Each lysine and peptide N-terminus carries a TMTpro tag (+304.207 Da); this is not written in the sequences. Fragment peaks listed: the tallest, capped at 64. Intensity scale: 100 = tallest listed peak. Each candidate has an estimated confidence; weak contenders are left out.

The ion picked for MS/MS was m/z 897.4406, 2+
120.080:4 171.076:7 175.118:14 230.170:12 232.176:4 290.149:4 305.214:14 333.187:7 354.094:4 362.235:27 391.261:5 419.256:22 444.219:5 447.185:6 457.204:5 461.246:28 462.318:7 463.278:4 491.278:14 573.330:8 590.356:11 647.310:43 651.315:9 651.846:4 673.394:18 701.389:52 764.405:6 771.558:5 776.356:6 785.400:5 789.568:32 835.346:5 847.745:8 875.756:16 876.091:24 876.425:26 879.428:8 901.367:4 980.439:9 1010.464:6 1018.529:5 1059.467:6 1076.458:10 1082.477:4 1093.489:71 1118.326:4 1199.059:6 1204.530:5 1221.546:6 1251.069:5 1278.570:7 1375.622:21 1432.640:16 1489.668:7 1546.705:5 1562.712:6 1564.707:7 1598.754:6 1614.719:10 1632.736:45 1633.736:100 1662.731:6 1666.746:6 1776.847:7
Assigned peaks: 175.118 [y1], 333.187 [y3], 461.246 [y4], 647.310 [y6], 776.356 [y7], 980.439 [y9], 1093.489 [y10], 1221.546 [y11], 1278.570 [y12], 1375.622 [y13], 1432.640 [y14], 362.235 [b1], 419.256 [b2], 573.330 [b4], 701.389 [b5], 1018.529 [b8], 444.219 [y4-NH3], 1076.458 [y10-NH3], 1204.530 [y11-NH3], 391.261 [a2], 673.394 [a5], 171.076 [internal-P(ox)G], 447.185 [internal-P(ox)GFE], 120.080 [Imm-F], 305.214 [whole tag]
Peptide candidates:
1. GGPGQP(ox)GFEGEQGTR	high
PTMs: oxidation on P6 | Elemental formula: C69[13C]7H117N21[15N]2O27 | Theoretical neutral mass: 1792.8665 Da | Error: +0.1 ppm | Intensity explained: 48% | Bond coverage: 11 of 14 | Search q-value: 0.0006 | Protein's organism: Mus musculus

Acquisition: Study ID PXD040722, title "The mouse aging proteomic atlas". The sample under study is from Mus musculus. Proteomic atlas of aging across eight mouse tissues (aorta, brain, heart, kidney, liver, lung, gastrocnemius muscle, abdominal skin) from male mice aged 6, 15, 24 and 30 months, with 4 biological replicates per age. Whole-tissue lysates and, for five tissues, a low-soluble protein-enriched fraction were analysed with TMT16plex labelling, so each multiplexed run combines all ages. Experimental condition: strain: C57BL/6J; genotype: wild type; mixed in run: ages 6, 15, 24 and 30 months. Digest: trypsin. Acquisition instrument: Orbitrap Fusion Lumos.